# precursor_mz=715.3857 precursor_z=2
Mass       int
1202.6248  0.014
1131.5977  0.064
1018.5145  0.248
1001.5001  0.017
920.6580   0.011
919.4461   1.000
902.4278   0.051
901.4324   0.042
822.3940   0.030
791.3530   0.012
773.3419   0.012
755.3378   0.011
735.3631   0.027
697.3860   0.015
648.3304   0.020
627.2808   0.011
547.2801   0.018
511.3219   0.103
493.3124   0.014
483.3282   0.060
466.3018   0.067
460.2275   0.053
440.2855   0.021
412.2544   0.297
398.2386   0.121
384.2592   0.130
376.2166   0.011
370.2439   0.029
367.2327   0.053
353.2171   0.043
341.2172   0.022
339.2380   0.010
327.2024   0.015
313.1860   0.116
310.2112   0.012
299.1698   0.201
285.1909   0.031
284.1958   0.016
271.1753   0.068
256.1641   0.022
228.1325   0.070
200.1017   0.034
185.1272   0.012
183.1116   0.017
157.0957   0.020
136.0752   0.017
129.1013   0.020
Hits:
#1 VGAAIVPSSTGNTQK [almost certain, 99%]
Mods: none | Elemental formula: C60H104N18O22 | Calculated monoisotopic mass: 1428.7573 Da | Mass error: -0.3 ppm | Explained intensity: 84% | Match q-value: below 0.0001 | Observed mass: 1428.757 Da | Residues the ladder does not order: V1-G2, G11-N12, T13-K15
Peak annotations:
129.1013  a(2)
157.0957  b(2)
185.1272  internal-AI
200.1017  internal-GAA
228.1325  b(3)
256.1641  internal-AAI
271.1753  a(4)
284.1958  internal-AIV
299.1698  b(4)
310.2112  internal-IVP
313.1860  internal-GAAI
376.2166  y(3)
384.2592  a(5)
412.2544  b(5)
460.2275  y(9)++
483.3282  a(6)
493.3124  b(6)-H2O
511.3219  b(6)
547.2801  y(5)
648.3304  y(6)
735.3631  y(7)
822.3940  y(8)
901.4324  y(9)-H2O
902.4278  y(9)-NH3
919.4461  y(9)
1001.5001  y(10)-NH3
1018.5145  y(10)
1131.5977  y(11)
1202.6248  y(12)

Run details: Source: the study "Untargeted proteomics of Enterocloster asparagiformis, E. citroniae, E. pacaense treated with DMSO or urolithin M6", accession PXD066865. The sample: material: cell lysate; treatment: vehicle (DMSO); time: 4 h. Enzymatic digestion was performed using trypsin. The mass spectrometer used for acquisition was Orbitrap Fusion.